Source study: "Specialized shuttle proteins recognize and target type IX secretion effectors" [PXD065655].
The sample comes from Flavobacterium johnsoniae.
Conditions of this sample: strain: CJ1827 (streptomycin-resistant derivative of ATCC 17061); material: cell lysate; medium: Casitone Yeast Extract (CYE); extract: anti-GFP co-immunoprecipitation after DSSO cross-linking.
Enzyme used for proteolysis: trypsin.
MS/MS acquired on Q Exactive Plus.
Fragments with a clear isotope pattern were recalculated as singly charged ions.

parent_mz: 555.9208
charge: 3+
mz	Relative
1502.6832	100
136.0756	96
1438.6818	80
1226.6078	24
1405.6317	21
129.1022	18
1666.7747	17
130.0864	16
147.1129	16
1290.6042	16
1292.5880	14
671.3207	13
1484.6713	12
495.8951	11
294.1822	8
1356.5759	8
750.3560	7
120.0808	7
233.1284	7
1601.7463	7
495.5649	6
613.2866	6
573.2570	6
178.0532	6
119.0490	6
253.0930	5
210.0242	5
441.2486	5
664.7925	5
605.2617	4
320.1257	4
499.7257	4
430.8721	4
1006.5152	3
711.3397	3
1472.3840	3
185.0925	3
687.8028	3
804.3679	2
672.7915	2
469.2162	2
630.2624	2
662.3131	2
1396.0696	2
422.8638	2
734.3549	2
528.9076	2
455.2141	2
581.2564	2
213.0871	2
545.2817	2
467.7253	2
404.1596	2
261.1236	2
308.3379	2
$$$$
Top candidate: YPDHM(ox)KQHD(cam)FFK
Reliability: fair
Alternatives: YPDHM(ox)KQH(cam)DFFK - speculative
Measured neutral mass: 1664.741 Da
Annotation (top candidate):
ion	m/z
y(1)+ +K	147.11
y(2)+ +F	294.18
y(3)+ +F	441.25
y(5)+ +HD(cam)	750.36
y(7)+ +KQ	1006.52
y(9)+ +HM(ox)	1290.60
y(9)+++	430.87
y(10)+ +D	1405.63
y(10)+++	469.22
y(11)+ +P	1502.68
b(2)+ +YP	261.12
y(1)-H2O+	129.10
y(1)-NH3+	130.09
y(9)-CH4SO+	1226.61
y(11)-CH4SO+	1438.68
y(11)-H2O+	1484.67
a(2)+	233.13
PD-CO internal	185.09
PD internal	213.09
DH internal	253.09
D(cam)F internal	320.13
immonium F	120.08
immonium Y	136.08